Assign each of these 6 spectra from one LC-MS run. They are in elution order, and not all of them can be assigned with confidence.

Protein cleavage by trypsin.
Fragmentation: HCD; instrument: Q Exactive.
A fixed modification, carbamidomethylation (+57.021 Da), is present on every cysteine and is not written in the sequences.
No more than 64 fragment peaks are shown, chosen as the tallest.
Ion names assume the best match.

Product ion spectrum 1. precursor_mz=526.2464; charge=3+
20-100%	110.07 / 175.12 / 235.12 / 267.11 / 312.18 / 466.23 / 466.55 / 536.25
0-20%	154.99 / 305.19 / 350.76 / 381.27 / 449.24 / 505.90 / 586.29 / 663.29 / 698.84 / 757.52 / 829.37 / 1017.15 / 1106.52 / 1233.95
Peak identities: 110.07 [Imm-H] | 235.12 [b2] | 312.18 [y2] | 175.12 [y1] | 267.11 [int(EH)] | 449.24 [y3] | 663.29 [y13-NH3²⁺] | 829.37 [y7] | 586.29 [y4]
Putative peptide: HPGGRGN[Deamidated]AGGEHHHR
Probability: 0.80
Close rivals: HPGGRGNAGGEHHHR via the M+1 peak (prob. 0.05)
Observed mass: 1575.717 Da

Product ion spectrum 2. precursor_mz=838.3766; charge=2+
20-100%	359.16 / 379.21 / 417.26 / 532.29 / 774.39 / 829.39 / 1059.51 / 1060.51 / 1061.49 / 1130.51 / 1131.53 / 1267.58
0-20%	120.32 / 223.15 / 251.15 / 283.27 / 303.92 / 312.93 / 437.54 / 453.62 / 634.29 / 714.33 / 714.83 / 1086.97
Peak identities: 1060.51 [y10] | 532.29 [y4] | 1131.53 [y11] | 417.26 [y3] | 359.16 [b3] | 714.83 [y14-NH3²⁺] | 714.33 [y14-H2O²⁺]
Putative peptide: TEQADAPATSGDN[Deamidated]NRK
Probability: 0.65
Close rivals: TEQADAPATSGDNNR[Deamidated]K (prob. 0.10)
Observed mass: 1674.739 Da

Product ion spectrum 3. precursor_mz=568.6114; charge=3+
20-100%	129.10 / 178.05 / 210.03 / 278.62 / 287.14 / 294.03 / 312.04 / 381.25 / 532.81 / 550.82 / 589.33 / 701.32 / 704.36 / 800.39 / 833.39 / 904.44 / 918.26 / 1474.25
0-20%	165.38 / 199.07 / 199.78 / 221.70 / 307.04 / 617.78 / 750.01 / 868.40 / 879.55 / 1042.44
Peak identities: 701.32 [b6] | 287.14 [b5²⁺] | 904.44 [y9] | 704.36 [y7] | 833.39 [y8] | 800.39 [b7] | 589.33 [y6] | 278.62 [b5-NH3²⁺] | 129.10 [y1-H2O]
Putative peptide: KESNNQVAEN[Deamidated]GVQTGK
Probability: 0.90
Formula: C68H114N22O29 | Calculated monoisotopic mass: 1702.8122 Da | Observed mass: 1702.812 Da

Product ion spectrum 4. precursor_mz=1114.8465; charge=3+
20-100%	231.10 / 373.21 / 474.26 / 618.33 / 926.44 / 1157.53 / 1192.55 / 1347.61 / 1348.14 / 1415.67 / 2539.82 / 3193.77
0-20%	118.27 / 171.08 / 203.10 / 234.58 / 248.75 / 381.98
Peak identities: 926.44 [y8] | 231.10 [b2] | 1415.67 [y13] | 474.26 [y4] | 1192.55 [y22²⁺] | 373.21 [y3] | 203.10 [a2]
Putative peptide: TESTETPAAAAPEKTPTEN[Deamidated]GTTETPPEETPEK
Probability: 0.60
Observed mass: 3341.518 Da

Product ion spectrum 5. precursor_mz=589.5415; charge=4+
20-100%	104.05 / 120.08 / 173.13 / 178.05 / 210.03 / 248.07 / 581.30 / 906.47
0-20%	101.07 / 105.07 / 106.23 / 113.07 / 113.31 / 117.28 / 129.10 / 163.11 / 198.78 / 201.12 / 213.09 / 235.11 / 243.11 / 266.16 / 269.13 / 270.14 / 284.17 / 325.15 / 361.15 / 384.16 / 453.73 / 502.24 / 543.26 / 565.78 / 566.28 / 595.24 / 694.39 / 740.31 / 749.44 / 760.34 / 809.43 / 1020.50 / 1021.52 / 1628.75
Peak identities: 173.13 [a2] | 581.30 [y5] | 906.47 [y8] | 104.05 [Imm-M] | 248.07 [int(SC)] | 213.09 [int(N[Deamidated]P)] | 201.12 [b2] | 361.15 [int(LSC)] | 694.39 [y6] | 270.14 [b3-H2O] | 284.17 [y2] | 566.28 [y10-H2O²⁺] | 453.73 [y8²⁺] | 129.10 [y1-H2O] | 809.43 [y7] | 543.26 [b5-H2O] | 266.16 [y2-H2O] | 502.24 [y9-H2O²⁺] | 101.07 [Imm-Q]
Putative peptide: SLSCLASSMIRQN[Deamidated]PDLPEAHK
Probability: 0.65
Close rivals: SLSCLASSMIRQ[Deamidated]NPDLPEAHK (prob. 0.20)
Observed mass: 2354.137 Da

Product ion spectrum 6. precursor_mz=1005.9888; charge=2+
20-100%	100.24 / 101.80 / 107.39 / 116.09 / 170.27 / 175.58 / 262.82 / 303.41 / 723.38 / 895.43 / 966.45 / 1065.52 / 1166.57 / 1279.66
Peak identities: 1166.57 [y11] | 966.45 [y9] | 895.43 [y8] | 1065.52 [y10] | 1279.66 [y12] | 723.38 [y6]
Putative peptide: EGGSSGSGLLTVAGDGSYQLR
Probability: 0.90
Formula: C83H135N25O33 | Calculated monoisotopic mass: 2009.9654 Da | Observed mass: 2009.963 Da